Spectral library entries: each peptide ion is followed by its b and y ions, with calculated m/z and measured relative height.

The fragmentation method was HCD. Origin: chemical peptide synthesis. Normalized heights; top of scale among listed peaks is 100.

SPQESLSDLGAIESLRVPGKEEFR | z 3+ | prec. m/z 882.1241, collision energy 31
175.119 10 y1
185.092 27 b2
226.119 26 y3^2
313.151 18 b3
322.187 26 y2
383.198 1 y6^2
442.193 42 b4
451.230 6 y3
529.225 18 b5
559.309 3 y9^2
580.273 1 y4
615.851 2 y10^2
642.309 7 b6
659.367 14 y11^2
723.889 8 y12^2
729.341 3 b7
780.431 7 y13^2
815.949 7 y14^2
842.431 2 b16^2
844.460 48 y15^2
862.442 10 y7
901.002 54 y16^2
957.452 2 b9
958.515 32 y17^2
961.510 3 y8
1002.031 100 y18^2
1058.573 46 y19^2
1102.089 97 y20^2
1162.092 2 b22^2
1166.611 56 y21^2
1230.640 22 y22^2
1235.627 2 b23^2

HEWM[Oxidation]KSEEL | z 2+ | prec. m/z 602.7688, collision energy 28
132.102 12 y1
261.145 9 y2
267.109 100 b2
364.663 2 b5^2
408.179 9 b6^2
453.188 16 b3
472.700 31 b7^2
477.219 2 y4
537.221 82 b8^2
600.224 36 b4
605.314 20 y5
728.318 24 b5
752.349 12 y6
815.350 5 b6
938.429 60 y7
944.393 21 b7
1067.471 30 y8
1073.436 3 b8

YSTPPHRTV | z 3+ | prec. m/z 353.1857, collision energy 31
110.071 3 immonium H
118.086 1 y1
219.134 1 y2
251.103 1 b2
256.651 11 y4^2
305.177 42 y5^2
353.703 40 y6^2
375.235 9 y3
512.294 28 y4
609.347 100 y5
706.399 29 y6

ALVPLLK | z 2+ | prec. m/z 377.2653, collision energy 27
147.113 5 y1
185.128 63 b2
235.670 7 y4^2
260.197 24 y2
284.197 4 b3
285.205 4 y5^2
341.747 1 y6^2
373.281 7 y3
381.250 1 b4
470.334 100 y4
494.334 1 b5
569.402 72 y5
682.486 7 y6

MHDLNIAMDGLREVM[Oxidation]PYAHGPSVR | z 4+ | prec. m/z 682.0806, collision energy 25
175.119 5 y1
269.107 100 b2
326.680 18 y6^2
362.198 6 y7^2
384.134 22 b3
398.195 2 b7^2
458.272 8 y4
492.257 9 y9^2
497.218 7 b4
515.294 23 y5
562.291 44 y15^3
565.774 3 y10^2
581.606 4 b15^3
600.633 3 y16^3
611.261 6 b5
615.308 4 y11^2
644.314 6 y17^3
652.353 20 y6
667.993 15 y18^3
705.687 11 y19^3
723.390 13 y7
724.345 9 b6
737.676 8 b19^3
743.702 16 y20^3
748.853 4 b13^2
756.683 4 b20^3
781.396 18 y21^3
795.382 4 b7
798.387 12 b14^2
819.739 78 y22^3
842.933 5 y15^2
865.425 21 y23^3
871.905 13 b15^2
886.453 3 y8
900.446 4 y16^2
965.967 12 y17^2
983.506 7 y9
1001.485 13 y18^2
1037.481 4 b18^2
1041.449 5 b9

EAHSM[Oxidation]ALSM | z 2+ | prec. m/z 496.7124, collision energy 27
150.058 66 y1
237.090 100 y2
322.129 9 b6^2
338.146 7 b3
378.671 4 b7^2
422.187 12 b8^2
425.178 4 b4
432.191 2 y8^2
572.213 9 b5
643.250 70 b6
756.334 68 b7
843.367 29 b8

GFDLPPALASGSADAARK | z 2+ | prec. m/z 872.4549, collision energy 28
147.113 1 y1
205.097 2 b2
320.124 21 b3
433.208 3 b4
445.288 3 y4
530.261 3 b5
607.828 2 y13^2
631.352 1 y6
656.354 100 y14^2
698.351 1 b7
712.896 8 y15^2
718.384 1 y7
770.410 2 y16^2
775.406 2 y8
799.402 1 b17^2
811.435 3 b8
862.438 5 y9
882.472 2 b9
933.475 8 y10
1046.559 4 y11
1117.596 1 y12
1184.595 1 b13
1214.649 14 y13
1311.702 25 y14

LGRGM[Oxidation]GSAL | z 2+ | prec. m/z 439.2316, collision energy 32
132.102 100 y1
171.113 6 b2
203.139 61 y2
266.139 5 b5^2
327.214 7 b3
338.166 14 b7^2
531.271 20 b5
588.292 18 b6
675.324 54 b7
746.361 82 b8
764.372 13 y8

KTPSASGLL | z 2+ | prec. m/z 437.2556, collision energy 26
132.102 85 y1
230.150 7 b2
245.186 9 y2
286.656 1 b6^2
302.207 1 y3
315.166 2 b7^2
371.708 3 b8^2
389.239 1 y4
414.235 2 b4
460.277 1 y5
485.272 7 b5
572.304 4 b6
629.325 89 b7
644.361 13 y7
742.409 100 b8
745.409 1 y8

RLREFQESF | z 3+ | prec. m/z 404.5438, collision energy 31
166.086 100 y1
213.650 6 b3^2
253.118 11 y2
278.172 17 b4^2
351.706 20 b5^2
415.735 51 b6^2
480.257 88 b7^2
523.773 14 b8^2

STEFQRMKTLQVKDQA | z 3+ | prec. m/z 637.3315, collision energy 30
189.087 73 b2
218.114 18 y2
318.130 23 b3
333.140 11 y3
375.182 9 b6^2
461.235 56 y4
465.198 9 b4
504.750 13 b8^2
555.274 73 b9^2
560.304 45 y5
611.816 20 b10^2
659.369 20 y11^2
675.845 22 b11^2
688.362 50 y6
723.398 18 y12^2
725.380 41 b12^2
749.358 18 b6
789.427 38 b13^2
796.932 65 y13^2
801.446 26 y7
846.941 33 b14^2
861.454 100 y14^2
880.398 19 b7
902.494 35 y8
911.978 9 y15^2
1008.493 33 b8

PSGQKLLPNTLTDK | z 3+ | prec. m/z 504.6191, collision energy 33
147.113 41 y1
185.092 18 b2
262.140 13 y2
306.179 12 b6^2
362.721 14 b7^2
363.187 12 y3
370.172 15 b4
394.711 46 y7^2
476.271 6 y4
498.267 16 b5
518.793 7 b10^2
577.319 11 y5
611.351 26 b6
691.362 27 y6
707.899 32 y13^2
724.435 20 b7
788.415 100 y7
901.499 14 y8
1014.583 16 y9

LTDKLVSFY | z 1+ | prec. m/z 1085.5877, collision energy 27
215.139 4 b2
329.150 2 y2
330.166 5 b3
416.182 1 y3
458.261 34 b4
571.345 85 b5
628.334 1 y5
670.413 100 b6
756.429 7 y6
757.445 33 b7
871.456 6 y7
904.514 40 b8
972.504 2 y8